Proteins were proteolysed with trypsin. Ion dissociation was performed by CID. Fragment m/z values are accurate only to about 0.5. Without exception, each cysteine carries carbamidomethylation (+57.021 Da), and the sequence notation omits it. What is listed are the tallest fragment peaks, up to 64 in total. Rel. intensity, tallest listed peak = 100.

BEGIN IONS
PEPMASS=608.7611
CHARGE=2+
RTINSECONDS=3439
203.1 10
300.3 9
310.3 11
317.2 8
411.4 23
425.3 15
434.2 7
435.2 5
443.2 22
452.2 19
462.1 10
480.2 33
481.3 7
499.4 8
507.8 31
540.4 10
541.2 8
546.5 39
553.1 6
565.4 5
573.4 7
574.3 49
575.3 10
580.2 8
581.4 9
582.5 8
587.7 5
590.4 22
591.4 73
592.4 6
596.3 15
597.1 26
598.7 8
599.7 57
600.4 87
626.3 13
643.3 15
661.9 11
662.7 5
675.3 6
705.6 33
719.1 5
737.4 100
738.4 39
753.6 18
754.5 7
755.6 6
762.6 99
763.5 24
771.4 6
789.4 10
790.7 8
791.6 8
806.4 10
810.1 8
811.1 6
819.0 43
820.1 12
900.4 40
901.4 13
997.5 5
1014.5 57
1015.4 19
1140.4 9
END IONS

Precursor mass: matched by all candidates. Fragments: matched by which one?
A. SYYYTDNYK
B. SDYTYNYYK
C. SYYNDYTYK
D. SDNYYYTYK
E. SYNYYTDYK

D; SDNYYYTYK. Series b and y, matched ions: 2 for A, 6 for B, 6 for C, 13 for D and 3 for E.

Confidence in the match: very high, 99%
Peaks accounted for: 203.1 b2; 310.3 y2; 317.2 b3; 411.4 y3; 452.2 a4; 462.1 b4-H2O; 480.2 b4; 481.3 b4 13C; 507.8 y7(2+); 565.4 y8(2+); 574.3 y4; 575.3 y4 13C; 599.7 prec-H2O(2+); 626.3 b5-NH3; 643.3 b5; 737.4 y5; 738.4 y5 13C; 789.4 b6-NH3; 806.4 b6; 900.4 y6; 901.4 y6 13C; 997.5 y7-NH3; 1014.5 y7; 1015.4 y7 13C